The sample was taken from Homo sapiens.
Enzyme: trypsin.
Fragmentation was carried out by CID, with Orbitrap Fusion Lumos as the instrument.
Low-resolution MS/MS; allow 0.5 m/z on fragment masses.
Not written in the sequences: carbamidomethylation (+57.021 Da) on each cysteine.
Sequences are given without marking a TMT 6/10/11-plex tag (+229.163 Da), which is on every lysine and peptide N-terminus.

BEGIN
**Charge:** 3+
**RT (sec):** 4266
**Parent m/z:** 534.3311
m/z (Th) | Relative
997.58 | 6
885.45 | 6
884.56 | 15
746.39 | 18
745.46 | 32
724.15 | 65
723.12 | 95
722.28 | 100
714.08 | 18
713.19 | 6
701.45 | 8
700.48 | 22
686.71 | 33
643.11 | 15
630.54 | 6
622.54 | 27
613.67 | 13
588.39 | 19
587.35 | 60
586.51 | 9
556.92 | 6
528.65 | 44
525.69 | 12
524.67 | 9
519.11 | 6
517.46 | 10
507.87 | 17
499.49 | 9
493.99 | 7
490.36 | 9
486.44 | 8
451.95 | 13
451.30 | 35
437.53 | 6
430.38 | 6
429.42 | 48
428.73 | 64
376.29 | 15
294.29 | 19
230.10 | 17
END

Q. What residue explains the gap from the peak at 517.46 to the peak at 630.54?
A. With a residue mass of 113.08, leucine or isoleucine (L/I) matches the gap of 113.08.

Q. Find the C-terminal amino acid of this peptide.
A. The residue is lysine (K).

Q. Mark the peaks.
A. y1 376.29 | y2 490.36 | y3 587.35 | y3(2+) 294.29 | y4 700.48 | y5(2+) 428.73 | y6(2+) 486.44 | y8(2+) 586.51 | y9(2+) 643.11 | b3 517.46 | b4 630.54 | b5 745.46 | b6(2+) 451.30 | b7(2+) 507.87 | b9(2+) 613.67 | b6-NH3 884.56 | b7-NH3 997.58 | parent-H2O(3+) 528.65 | y3 13C 588.39 | y4 13C 701.45 | b5 13C 746.39 | b6-NH3 13C 885.45

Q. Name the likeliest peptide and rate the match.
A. SISLDRLPNK - 99%

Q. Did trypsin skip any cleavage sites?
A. After R6; 1 in total.

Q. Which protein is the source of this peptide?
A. Protein MCM10 homolog (MCM10, Q7L590), residues 822 to 831.

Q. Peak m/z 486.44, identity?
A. The peak at m/z 486.44 comes from y6(2+), that is, the last 6 residues (DRLPNK), charge 2+.